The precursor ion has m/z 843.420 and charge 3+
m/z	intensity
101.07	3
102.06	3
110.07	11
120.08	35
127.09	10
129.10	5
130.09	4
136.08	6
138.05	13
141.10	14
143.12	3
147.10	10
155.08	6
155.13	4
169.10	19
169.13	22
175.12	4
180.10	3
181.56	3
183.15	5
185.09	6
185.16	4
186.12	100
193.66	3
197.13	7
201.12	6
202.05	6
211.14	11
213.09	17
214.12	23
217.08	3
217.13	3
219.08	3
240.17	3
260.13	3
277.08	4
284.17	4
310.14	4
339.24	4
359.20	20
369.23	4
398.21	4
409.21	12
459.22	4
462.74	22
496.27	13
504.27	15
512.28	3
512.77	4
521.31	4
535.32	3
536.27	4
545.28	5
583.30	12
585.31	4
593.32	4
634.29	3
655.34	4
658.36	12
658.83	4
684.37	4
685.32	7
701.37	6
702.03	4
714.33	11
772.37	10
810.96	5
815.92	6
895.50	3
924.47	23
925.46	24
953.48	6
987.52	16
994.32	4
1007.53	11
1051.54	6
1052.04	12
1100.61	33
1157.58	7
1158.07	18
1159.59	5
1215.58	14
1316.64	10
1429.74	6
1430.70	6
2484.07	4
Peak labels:
- 175.12: y1 +R
- 359.20: y3 +PS
- 180.10: y3++
- 496.27: y4 +H
- 583.30: y5 +S
- 714.33: y6 +M
- 924.47: y8 +PL
- 462.74: y8++
- 536.27: y9++ +F
- 1215.58: y11 +GS
- 1316.64: y12 +T
- 658.83: y12++
- 1429.74: y13 +L
- 953.48: y17++
- 1051.54: y19++ +PV
- 1157.58: y21++ +PD
- 214.12: b2 +NV
- 186.12: a2
- 169.13: internal VP-CO
- 183.15: internal PL-CO
- 185.09: internal PS
- 197.13: internal VP
- 201.12: internal SI
- 211.14: internal PL
- 213.09: internal PD
- 217.08: internal ES
- 219.08: internal MS
- 310.14: internal PDP
- 409.21: internal VPDP
- 459.22: internal DPVF
- 685.32: internal PDPVFE
- 102.06: Imm-E
- 110.07: Imm-H
- 120.08: Imm-F
- 1052.04: y19++ 13C
Likeliest peptide: NVPDPVFESILTGSFPLMSHPSR with an M+1 precursor (prob. 0.70) or N[+0.9840]VPDPVFESILTGSFPLMSHPSR (prob. 0.15)
Organism: Homo sapiens
Observed mass: 2527.238 Da (M+1 peak)

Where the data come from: Biological source: Homo sapiens. Experimental condition: material: prostate tissue, formalin-fixed paraffin-embedded; method: Super-SILAC spike-in standard, SAX fractionation, Q Exactive; extract: whole cell protein extract, FASP digest. The peptides come from proteins digested with trypsin. Fragmentation technique: HCD.